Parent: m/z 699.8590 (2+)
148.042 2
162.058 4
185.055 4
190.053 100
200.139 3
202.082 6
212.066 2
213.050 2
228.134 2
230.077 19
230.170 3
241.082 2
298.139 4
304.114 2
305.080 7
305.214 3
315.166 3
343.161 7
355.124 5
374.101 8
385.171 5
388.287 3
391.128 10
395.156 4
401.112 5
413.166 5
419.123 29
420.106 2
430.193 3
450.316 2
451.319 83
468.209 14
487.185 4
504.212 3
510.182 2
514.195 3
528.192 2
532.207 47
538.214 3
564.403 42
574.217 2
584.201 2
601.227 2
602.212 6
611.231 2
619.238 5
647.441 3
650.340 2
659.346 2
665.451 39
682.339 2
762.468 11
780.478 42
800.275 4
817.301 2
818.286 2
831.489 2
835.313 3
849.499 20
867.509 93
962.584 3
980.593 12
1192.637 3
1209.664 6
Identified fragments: 162.058 is a1; 190.053 is b1; 200.139 is internal NL-CO; 202.082 is internal DN-CO; 228.134 is internal NL; 230.077 is internal DN; 241.082 is b2-CH4SO; 304.114 is internal SDT; 305.080 is b2; 305.214 is cleaved tag; 315.166 is internal NLS; 343.161 is internal DNL; 355.124 is b3-CH4SO; 391.128 is a3; 401.112 is b3-H2O; 419.123 is b3; 430.193 is internal DNLS; 451.319 is y1; 468.209 is b4-CH4SO; 504.212 is a4; 514.195 is b4-H2O; 532.207 is b4; 564.403 is y2; 601.227 is b5-H2O; 602.212 is b5-NH3; 619.238 is b5; 647.441 is y3-H2O; 665.451 is y3; 762.468 is y4-H2O; 780.478 is y4; 817.301 is b7-H2O; 818.286 is b7-NH3; 835.313 is b7; 849.499 is y5-H2O; 867.509 is y5; 962.584 is y6-H2O; 980.593 is y6; 1192.637 is y8-NH3; 1209.664 is y8
Top candidate: [Acetyl]-M[Oxidation]DNLSDTLK[TMTpro]
Certainty: almost certain
Molecular formula: C52[13C]7H100N12[15N]2O22S
Calculated monoisotopic mass: 1397.7033 Da
Precursor error: +0.1 ppm
Share of listed intensity explained: 90%
Bond coverage: 8 of 8
Neutral mass: 1397.703 Da

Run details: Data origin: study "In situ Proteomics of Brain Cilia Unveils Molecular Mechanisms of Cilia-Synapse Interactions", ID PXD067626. The analysed material came from Mus musculus. Digestion protease: trypsin. Acquired with HCD fragmentation.